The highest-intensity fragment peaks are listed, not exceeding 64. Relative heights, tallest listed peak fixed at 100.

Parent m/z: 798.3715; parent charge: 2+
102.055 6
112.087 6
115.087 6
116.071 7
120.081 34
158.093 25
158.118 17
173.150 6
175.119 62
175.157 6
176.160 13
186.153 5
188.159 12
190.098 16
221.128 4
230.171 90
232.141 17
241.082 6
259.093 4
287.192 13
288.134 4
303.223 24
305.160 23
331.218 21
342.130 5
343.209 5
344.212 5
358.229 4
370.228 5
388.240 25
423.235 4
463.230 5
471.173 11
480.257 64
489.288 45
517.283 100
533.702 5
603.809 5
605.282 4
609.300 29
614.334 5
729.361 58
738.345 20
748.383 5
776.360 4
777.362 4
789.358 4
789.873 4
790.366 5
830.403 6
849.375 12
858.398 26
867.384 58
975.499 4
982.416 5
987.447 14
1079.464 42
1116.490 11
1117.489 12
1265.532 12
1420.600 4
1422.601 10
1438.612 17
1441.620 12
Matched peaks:
- y1, 175.119
- y3, 423.235
- y4, 480.257
- y5, 609.300
- y6, 738.345
- y7, 867.384
- y8, 982.416
- y9, 1079.464
- y11, 1265.532
- b1, 331.218
- b2, 388.240
- b3, 517.283
- b4, 614.334
- b5, 729.361
- b6, 858.398
- b7, 987.447
- b8, 1116.490
- y1-NH3, 158.093
- y2-NH3, 305.160
- y4-NH3, 463.230
- y7-H2O, 849.375
- b2-H2O, 370.228
- a1, 303.223
- a3, 489.288
- int EE-H2O, 241.082
- int EE, 259.093
- int EPD, 342.130
- int EPDE, 471.173
- immonium E, 102.055
- immonium R-NH3, 112.087
- immonium F, 120.081
- intact tag, 230.171
- b8 isotope, 1117.489
Proposed sequence: [TMT6plex]-TGEPDEEEGTFR (0.99)
PTMs: a TMT 6/10/11-plex tag on the N-terminus
Chemical formula: C64[13C]4H103N16[15N]O27
Theoretical neutral mass: 1594.7314 Da
Precursor error: -1.8 ppm
Species: Mus musculus
Observed mass: 1594.728 Da
Stretches of unproven order: T10-F11

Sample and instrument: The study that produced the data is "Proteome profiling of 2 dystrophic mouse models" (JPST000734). The specimen is from Mus musculus. Experimental condition: strain: C57BL/6 background; material: tibialis anterior muscle; health: mixed: healthy and Duchenne muscular dystrophy models; time: 80 weeks of age; multiplexed genotypes: wild type, mdx, mdx52 (3 mice each); fraction: IEF fraction 10. Cleavage enzyme: trypsin. Spectra were acquired by HCD fragmentation; the instrument was Q Exactive.